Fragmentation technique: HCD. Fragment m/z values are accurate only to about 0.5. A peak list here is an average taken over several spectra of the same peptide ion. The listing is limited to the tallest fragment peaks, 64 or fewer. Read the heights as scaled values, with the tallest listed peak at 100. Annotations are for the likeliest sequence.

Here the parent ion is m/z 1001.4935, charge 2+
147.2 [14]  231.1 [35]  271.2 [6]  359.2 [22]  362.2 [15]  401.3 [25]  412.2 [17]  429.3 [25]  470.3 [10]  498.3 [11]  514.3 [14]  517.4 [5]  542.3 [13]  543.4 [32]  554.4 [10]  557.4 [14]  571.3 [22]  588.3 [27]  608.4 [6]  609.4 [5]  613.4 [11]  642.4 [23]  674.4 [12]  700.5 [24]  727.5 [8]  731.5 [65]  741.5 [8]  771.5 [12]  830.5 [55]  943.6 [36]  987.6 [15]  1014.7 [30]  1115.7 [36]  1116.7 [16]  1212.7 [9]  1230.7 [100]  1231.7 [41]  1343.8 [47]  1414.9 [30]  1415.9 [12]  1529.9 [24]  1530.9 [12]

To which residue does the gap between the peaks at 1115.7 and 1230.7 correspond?
The spacing comes out at 115.0. That corresponds to aspartate (D), residue mass 115.0.

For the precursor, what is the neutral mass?
First m/z − 1.00728, then × 2: 2000.972 Da.

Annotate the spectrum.
147.2  y1
359.2  y3
543.4  y5
674.4  y6
731.5  y7
830.5  y8
943.6  y9
1014.7  y10
1115.7  y11
1230.7  y12
1343.8  y13
1414.9  y14
1529.9  y15
231.1  b2
588.3  b5
412.2  y4-18
1212.7  y12-18
571.3  b5-17
642.4  b6-17
1116.7  y11+i
1231.7  y12+i
1415.9  y14+i
1530.9  y15+i

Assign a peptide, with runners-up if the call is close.
TENQDAIDTAIVGMLADPK
Certainty: 0.99
Next best: none found

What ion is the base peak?
At m/z 1230.7: y12, corresponding to the last 12 residues (DTAIVGMLADPK), charge 1+.

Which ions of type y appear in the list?
y1, y3, y5, y6, y7, y8, y9, y10, y11, y12, y13, y14 and y15.